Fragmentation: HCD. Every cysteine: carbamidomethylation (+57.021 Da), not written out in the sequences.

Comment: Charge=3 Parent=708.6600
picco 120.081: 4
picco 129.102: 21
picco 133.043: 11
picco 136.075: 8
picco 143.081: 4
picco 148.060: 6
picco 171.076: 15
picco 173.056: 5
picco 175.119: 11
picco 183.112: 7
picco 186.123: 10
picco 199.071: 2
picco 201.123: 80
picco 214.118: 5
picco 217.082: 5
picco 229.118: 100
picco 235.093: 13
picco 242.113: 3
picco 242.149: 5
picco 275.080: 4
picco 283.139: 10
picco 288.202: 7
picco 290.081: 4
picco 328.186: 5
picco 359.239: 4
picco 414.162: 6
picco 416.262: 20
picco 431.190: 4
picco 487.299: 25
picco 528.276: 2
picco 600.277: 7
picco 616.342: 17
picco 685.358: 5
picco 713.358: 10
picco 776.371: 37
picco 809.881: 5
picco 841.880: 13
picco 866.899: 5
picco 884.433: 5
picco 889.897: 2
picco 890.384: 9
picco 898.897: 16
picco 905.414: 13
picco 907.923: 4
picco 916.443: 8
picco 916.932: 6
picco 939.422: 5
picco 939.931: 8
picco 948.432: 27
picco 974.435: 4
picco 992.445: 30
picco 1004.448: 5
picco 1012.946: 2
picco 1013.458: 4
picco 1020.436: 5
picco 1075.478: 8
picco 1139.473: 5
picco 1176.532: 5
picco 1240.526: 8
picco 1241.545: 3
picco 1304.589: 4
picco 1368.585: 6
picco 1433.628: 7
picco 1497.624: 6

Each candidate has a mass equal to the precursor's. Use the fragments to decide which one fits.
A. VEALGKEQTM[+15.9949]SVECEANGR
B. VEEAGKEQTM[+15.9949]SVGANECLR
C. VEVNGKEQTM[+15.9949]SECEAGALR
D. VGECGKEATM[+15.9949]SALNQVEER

Option: C; peptide: VEVNGKEQTM[+15.9949]SECEAGALR. Compare the matched b and y ions: 5 for A, 5 for B, 19 for C and 2 for D.

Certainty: secure, 99%
Annotation:
immonium C(cam) 133.043
y1 175.119
internal-GK 186.123
internal-SE-18 199.071
a2 201.123
internal-VN 214.118
internal-SE 217.082
b2 229.118
internal-GAL 242.149
y2 288.202
internal-EC 290.081
b3 328.186
y3 359.239
y4 416.262
y5 487.299
y6 616.342
y7 776.371
y15-64^2+ 809.881
y15^2+ 841.880
y16-64^2+ 866.899
y16-18^2+ 889.897
y16-17^2+ 890.384
y16^2+ 898.897
y8 905.414
y17-18^2+ 939.422
y17-18^2+ iso1 939.931
y17^2+ 948.432
y9-18 974.435
y9 992.445
y18-17^2+ 1004.448
y18^2+ 1012.946
y10-64 1075.478
y10 1139.473
y11-64 1176.532
y11 1240.526
y12-64 1304.589
y12 1368.585
y13-64 1433.628
y13 1497.624